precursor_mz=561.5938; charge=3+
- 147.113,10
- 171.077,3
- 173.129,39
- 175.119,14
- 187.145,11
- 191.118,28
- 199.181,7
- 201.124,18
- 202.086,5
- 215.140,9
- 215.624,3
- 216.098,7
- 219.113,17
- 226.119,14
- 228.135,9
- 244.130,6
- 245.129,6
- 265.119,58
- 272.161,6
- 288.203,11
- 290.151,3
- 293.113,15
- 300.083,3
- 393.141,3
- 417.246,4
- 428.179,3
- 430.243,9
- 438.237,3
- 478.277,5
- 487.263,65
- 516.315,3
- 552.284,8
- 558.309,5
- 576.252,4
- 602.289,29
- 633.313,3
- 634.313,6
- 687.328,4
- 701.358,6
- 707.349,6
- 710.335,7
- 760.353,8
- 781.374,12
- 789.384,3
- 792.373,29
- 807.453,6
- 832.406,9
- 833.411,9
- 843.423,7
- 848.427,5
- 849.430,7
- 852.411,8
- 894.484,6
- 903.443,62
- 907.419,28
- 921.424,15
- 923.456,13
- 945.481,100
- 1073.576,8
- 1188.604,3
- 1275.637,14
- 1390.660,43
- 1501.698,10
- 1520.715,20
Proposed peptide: YEDSDKPFVDGPASR (0.99)
PTMs: none
Chemical formula: C73H107N19O27
Calculated monoisotopic mass: 1681.7584 Da
Precursor mass error: +0.7 ppm
Explained intensity: 47%
Cleavages seen: 12 of 14
Residues whose order the peaks leave open: P12-S14
Ions assigned:
y1	175.12
y4	430.24
y4(2+)	215.62
y5	487.26
y6	602.29
y7	701.36
y8	848.43
y9	945.48
y10	1073.58
y11	1188.60
y12	1275.64
y13	1390.66
y14(2+)	760.35
b2	293.11
y13-NH3(2+)	687.33
y14-H2O	1501.70
a2	265.12
int(GPA)	226.12
int(DK)	244.13
int(PF)	245.13

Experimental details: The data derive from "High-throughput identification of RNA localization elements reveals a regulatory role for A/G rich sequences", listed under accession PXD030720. The sample was obtained from Mus musculus. The sample: material: RNA pull-down eluate from differentiated neuronal cell lysate; extract: desthiobiotinylated RNA affinity purification. The enzyme used for digestion was trypsin. Instrument used: Q Exactive HF. Peaks come from MaxQuant's processed lists, in which most multiply charged fragments are given as 1+.